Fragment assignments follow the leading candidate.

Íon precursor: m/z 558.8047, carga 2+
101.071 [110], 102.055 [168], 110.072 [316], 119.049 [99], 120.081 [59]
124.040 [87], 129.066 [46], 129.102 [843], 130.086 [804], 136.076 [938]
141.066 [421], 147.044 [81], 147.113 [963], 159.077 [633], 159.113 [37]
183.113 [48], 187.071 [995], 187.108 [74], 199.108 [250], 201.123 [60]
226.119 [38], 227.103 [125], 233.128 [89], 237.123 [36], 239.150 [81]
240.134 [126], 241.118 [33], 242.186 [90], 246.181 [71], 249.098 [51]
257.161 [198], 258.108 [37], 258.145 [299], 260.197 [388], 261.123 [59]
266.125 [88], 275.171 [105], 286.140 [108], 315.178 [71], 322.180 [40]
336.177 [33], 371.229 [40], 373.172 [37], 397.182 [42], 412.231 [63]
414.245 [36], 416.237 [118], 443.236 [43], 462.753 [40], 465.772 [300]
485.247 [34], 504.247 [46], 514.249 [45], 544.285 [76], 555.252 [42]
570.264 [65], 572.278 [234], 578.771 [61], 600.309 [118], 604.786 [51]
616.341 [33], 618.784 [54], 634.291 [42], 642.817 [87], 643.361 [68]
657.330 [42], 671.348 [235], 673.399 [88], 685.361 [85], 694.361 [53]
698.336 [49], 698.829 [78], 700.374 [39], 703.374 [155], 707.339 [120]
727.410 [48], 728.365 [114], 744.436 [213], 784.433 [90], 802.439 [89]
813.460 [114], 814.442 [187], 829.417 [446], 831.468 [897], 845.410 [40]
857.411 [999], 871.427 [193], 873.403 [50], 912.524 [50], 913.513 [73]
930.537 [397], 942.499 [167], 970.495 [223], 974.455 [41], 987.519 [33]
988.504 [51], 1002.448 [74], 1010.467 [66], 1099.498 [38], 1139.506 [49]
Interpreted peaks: 147.113 = y1, 260.197 = y2, 673.399 = y5, 744.436 = y6, 831.468 = y7, 416.237 = y7++, 930.537 = y8, 465.772 = y8++, 187.071 = b2, 286.140 = b3, 373.172 = b4, 600.309 = b6, 728.365 = b7, 857.411 = b8, 970.495 = b9, 129.102 = y1-H2O, 130.086 = y1-NH3, 242.186 = y2-H2O, 371.229 = y3-H2O, 727.410 = y6-NH3, 813.460 = y7-H2O, 814.442 = y7-NH3, 912.524 = y8-H2O, 913.513 = y8-NH3, 159.077 = a2, 258.145 = a3, 700.374 = a7, 829.417 = a8, 942.499 = a9, 159.113 = internal-VS-CO, 187.108 = internal-VS, 258.108 = internal-QE, 315.178 = internal-SAR, 414.245 = internal-VSAR, 443.236 = internal-SARQ, 485.247 = internal-ARQE, 101.071 = imm Q, 102.055 = imm E
Best candidate: GEVSARQELK
Posterior probability: 99%
Runners-up: nothing close
Mods: none
Theoretical neutral mass: 1115.5935 Da
Precursor mass error: +1.2 ppm
Explained intensity: 62%
Cleavages seen: 8 of 9
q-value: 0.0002
Organism: Mus musculus
Neutral mass: 1115.595 Da

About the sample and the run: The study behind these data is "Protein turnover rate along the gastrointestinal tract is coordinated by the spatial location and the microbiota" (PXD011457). The sample analysed here came from Mus musculus. Conditions of this sample: treatment: germ-free. Digestion: trypsin. The fragments were produced by HCD.